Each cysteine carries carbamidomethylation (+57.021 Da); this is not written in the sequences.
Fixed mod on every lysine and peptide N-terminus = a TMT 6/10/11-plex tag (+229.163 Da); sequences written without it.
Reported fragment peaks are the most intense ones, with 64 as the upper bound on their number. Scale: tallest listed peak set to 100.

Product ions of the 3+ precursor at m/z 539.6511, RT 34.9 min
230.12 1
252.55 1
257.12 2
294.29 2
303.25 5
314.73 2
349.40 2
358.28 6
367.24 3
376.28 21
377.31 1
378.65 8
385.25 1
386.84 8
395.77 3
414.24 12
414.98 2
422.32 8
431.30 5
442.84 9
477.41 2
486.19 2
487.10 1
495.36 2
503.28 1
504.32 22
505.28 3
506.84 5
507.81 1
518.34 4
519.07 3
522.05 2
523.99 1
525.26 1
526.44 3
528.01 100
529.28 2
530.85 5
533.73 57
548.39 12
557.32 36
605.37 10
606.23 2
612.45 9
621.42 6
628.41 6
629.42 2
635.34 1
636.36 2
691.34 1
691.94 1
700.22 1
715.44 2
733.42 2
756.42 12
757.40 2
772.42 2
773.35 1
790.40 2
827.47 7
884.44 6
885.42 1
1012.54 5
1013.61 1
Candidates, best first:
#1 ELGVQAGQTQK, secure, 99%
Modified residues: only the fixed ones; Precursor error: +1.0 ppm; Share of listed intensity explained: 64%; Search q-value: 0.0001; Source protein: Janus kinase and microtubule-interacting protein 1 (JAKMIP1, Q96N16); Organism: Homo sapiens; Neutral mass: 1615.931 Da; Stretches of unproven order: E1-G3
Annotation:
- y3++, 303.25
- y1-H2O, 358.28
- y4++, 367.24
- y1, 376.28
- y1 isotope, 377.31
- b5++, 378.65
- y5-H2O++, 386.84
- y5++, 395.77
- b6++, 414.24
- y6-H2O++, 422.32
- y6++, 431.30
- b7++, 442.84
- y2, 504.32
- y2 isotope, 505.28
- b8++, 506.84
- b3, 529.28
- parent-H2O+++, 533.73
- b9-H2O++, 548.39
- b9++, 557.32
- y3, 605.37
- y3 isotope, 606.23
- b10-H2O++, 612.45
- b4, 628.41
- b4 isotope, 629.42
- b5, 756.42
- b5 isotope, 757.40
- b6, 827.47
- b7, 884.44
- b7 isotope, 885.42
- b8, 1012.54
- b8 isotope, 1013.61

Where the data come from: Source organism: Homo sapiens. The sample: run type: fraction series; strain: Jurkat; material: cells; health: T-cell acute lymphoblastic leukemia cell line; time: 4 hours; tmt channels: vehicle (DMSO) x3, ALV1 1 µM, ALV2 1 µM; fraction: 6. Digestion: trypsin. Instrument used: Orbitrap Fusion Lumos. Fragmentation used: CID. Expect fragment mass errors of up to 0.5 m/z.